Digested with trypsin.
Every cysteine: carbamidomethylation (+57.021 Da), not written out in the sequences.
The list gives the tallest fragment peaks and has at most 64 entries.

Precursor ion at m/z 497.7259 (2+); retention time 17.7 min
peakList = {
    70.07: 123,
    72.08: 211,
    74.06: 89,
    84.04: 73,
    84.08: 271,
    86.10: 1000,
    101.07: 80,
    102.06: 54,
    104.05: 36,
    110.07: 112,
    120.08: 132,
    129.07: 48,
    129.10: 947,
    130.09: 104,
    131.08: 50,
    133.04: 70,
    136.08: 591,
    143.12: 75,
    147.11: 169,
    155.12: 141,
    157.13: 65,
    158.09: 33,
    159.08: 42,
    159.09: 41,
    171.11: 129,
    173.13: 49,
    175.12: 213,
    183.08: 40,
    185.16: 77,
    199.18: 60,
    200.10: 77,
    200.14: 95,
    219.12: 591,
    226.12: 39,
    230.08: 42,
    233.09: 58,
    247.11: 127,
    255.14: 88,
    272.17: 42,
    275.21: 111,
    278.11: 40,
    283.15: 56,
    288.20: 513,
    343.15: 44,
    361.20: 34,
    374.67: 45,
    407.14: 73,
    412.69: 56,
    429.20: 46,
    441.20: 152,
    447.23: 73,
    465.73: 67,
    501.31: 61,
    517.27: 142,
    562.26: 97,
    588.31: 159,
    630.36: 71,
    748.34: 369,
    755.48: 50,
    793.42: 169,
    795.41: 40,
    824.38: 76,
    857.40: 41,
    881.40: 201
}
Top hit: M(+15.99)VCAGGDIR 99%
Mods: oxidation on M1
Elemental formula: C38H67N13O14S2
Monoisotopic mass: 993.4372 Da
Error: +0.1 ppm
Intensity explained: 41%
Bonds covered: 5 of 8
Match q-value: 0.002
Protein: Chymotrypsin-like elastase family member 3B (CELA3B, P08861)
Measured neutral mass: 993.437 Da
Termini: one end was not made by the enzyme
Stretches of unproven order: M1-V2, G5-D7
Peak annotations: 72.08 [imm V]; 86.10 [imm L/I]; 104.05 [imm M]; 133.04 [imm C(cam)]; 158.09 [y1-NH3]; 175.12 [y1]; 219.12 [a2]; 230.08 [internal-GGD]; 247.11 [b2]; 288.20 [y2]; 374.67 [y7²⁺]; 407.14 [b3]; 465.73 [precursor-CH4SO²⁺]; 517.27 [y5]; 588.31 [y6]; 748.34 [y7]